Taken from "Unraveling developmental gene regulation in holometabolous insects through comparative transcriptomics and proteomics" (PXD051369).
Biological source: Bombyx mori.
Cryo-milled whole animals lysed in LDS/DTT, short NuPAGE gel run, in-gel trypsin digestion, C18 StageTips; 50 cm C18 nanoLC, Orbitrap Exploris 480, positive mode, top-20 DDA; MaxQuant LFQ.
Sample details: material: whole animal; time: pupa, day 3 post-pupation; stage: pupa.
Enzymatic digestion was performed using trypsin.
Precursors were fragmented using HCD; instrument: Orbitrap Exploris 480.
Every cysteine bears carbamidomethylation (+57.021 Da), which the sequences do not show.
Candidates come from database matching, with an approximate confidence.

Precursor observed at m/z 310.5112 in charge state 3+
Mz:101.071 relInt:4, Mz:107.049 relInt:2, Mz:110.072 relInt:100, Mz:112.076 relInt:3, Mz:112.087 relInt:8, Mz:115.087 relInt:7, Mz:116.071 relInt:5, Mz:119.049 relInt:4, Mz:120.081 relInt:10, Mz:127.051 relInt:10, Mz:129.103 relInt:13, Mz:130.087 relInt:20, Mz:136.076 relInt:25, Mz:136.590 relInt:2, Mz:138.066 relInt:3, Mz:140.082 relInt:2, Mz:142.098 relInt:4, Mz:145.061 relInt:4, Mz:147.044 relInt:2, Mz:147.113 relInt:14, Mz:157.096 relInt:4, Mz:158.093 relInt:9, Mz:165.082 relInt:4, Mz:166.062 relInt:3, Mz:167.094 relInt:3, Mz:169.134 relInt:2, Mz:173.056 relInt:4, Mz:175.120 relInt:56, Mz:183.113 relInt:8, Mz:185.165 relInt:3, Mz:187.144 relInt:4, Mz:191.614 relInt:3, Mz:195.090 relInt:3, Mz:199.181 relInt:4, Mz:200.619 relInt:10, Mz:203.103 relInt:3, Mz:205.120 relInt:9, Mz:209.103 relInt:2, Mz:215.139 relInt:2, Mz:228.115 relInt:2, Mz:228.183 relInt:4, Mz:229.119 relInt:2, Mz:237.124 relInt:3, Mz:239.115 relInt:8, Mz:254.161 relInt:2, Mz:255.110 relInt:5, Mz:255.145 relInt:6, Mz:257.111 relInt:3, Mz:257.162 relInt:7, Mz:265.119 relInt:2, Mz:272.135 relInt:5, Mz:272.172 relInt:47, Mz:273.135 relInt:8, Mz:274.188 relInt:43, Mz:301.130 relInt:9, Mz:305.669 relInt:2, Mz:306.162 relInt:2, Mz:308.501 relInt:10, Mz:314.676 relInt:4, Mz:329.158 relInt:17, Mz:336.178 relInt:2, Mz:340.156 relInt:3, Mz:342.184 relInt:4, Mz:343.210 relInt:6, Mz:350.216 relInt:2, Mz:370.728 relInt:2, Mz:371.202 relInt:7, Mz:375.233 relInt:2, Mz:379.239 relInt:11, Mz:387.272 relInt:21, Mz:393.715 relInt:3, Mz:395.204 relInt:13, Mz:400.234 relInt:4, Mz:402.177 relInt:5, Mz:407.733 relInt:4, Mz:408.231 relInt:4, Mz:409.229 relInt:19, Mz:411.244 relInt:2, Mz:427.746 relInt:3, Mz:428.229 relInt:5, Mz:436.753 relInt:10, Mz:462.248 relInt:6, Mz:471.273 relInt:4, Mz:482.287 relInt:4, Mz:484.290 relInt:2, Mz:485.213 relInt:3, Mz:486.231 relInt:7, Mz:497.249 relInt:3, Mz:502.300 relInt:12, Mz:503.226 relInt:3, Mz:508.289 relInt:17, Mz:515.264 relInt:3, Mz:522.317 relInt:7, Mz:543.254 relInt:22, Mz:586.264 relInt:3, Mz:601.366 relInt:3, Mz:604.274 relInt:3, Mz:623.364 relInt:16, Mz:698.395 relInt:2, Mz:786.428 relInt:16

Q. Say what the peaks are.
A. 175.120 is y1 | 274.188 is y2 | 387.272 is y3 | 502.300 is y4 | 601.366 is y5 | 379.239 is y6^2 | 436.753 is y7^2 | 173.056 is b2 | 329.158 is b3 | 165.082 is b3^2 | 428.229 is b4 | 543.254 is b5 | 158.093 is y1-NH3 | 257.162 is y2-NH3 | 484.290 is y4-H2O | 370.728 is y6-NH3^2 | 427.746 is y7-H2O^2 | 145.061 is a2 | 400.234 is a4 | 371.202 is int(DRV) | 486.231 is int(DRVD) | 112.087 is Imm-R-NH3

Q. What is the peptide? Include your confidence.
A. GDRVDIVR [almost certain]

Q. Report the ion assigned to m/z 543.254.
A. m/z 543.254 corresponds to b5, i.e. the first 5 residues (GDRVD), charge 1+.

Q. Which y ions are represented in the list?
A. y1, y2, y3, y4, y5, y6 and y7.

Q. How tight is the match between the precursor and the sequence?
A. A theoretical m/z of 310.5103 puts the error at +2.9 ppm.

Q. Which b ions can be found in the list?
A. b2, b3, b4 and b5.